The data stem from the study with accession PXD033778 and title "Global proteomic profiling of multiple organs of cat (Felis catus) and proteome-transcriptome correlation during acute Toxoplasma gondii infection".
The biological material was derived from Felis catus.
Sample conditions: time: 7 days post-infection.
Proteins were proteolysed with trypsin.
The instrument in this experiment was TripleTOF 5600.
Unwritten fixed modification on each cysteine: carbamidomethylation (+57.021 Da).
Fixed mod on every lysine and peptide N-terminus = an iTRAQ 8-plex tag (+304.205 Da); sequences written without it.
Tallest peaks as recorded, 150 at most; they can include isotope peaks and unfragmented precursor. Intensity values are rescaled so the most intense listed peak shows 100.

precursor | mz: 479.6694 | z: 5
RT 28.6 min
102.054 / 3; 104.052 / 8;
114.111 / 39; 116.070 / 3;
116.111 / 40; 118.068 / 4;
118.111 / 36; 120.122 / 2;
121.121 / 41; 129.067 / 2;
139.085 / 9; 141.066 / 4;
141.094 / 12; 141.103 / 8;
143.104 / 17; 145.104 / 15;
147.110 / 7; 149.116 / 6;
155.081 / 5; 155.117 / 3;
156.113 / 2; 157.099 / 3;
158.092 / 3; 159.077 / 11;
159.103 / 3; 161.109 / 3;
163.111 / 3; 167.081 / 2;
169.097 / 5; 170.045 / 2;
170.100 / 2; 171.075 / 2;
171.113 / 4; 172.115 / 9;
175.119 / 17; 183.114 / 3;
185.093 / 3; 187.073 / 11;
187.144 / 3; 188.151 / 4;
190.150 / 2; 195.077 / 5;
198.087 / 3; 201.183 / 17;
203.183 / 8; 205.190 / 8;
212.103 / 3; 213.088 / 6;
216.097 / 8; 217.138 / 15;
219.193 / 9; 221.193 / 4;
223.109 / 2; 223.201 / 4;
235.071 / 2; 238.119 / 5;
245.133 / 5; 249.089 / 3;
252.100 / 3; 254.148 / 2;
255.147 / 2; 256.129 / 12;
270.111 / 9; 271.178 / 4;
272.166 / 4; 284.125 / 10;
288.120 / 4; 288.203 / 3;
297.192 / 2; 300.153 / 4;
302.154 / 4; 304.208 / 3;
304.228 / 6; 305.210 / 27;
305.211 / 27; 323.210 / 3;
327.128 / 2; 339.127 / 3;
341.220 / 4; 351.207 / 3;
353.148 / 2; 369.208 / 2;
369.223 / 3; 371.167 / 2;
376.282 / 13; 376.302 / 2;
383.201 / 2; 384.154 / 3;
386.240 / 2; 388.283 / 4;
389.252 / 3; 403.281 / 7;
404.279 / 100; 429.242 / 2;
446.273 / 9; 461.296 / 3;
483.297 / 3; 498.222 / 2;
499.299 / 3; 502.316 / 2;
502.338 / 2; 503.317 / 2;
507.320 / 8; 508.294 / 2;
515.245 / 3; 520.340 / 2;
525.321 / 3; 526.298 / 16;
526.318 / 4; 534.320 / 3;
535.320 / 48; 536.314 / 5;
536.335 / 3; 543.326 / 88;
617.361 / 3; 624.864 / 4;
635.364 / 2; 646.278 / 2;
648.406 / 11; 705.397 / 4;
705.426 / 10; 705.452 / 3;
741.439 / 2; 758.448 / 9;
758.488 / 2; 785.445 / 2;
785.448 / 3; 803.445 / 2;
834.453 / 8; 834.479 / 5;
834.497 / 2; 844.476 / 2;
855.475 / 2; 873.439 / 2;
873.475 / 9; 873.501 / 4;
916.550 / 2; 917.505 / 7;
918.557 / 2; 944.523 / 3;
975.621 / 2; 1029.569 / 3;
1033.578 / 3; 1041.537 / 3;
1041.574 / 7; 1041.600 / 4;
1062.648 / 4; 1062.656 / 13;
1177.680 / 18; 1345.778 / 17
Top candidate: VMLGETNPADSKPGTIR
Confidence: secure, 99%
Mods: only the fixed ones
Monoisotopic mass: 2393.3198 Da
Bonds covered: 14 of 16
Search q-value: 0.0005
Source protein: Nucleoside diphosphate kinase (NME2, A0ABI7Y4P9)
Residues: 89-105
Stretches of unproven order: E5-N7
Peak assignments:
404.279 b1
543.326 y5
535.320 b2
121.121 tag reporter
116.111 tag reporter
114.111 tag reporter
118.111 tag reporter
305.211 whole tag
1177.680 y8
175.119 y1
1345.778 y10
526.298 y5-17
217.138 int. ML-28
1062.656 y7
376.282 a1
256.129 int. PGT
187.073 int. GE
159.077 int. GT
648.406 b3
284.125 int. PAD
705.426 b4
270.111 int. GET-18
446.273 y4
104.052 imm M
141.103 int. PA-28
216.097 int. TN
917.505 b6-18
238.119 int. PGT-18
169.097 int. PA
155.081 int. PG
245.133 int. ML
288.120 int. GET
141.066 int. GT-18
300.153 int. LGE
302.154 int. MLG
271.178 y2-17
624.864 y9^2
171.113 int. LG
272.166 y5^2
102.054 imm E
288.203 y2
158.092 y1-17
198.087 int. TN-18
389.252 y3
212.103 int. NP
120.122 tag reporter
429.242 y4-17
520.340 int. SK
975.621 y6
635.364 int. DSK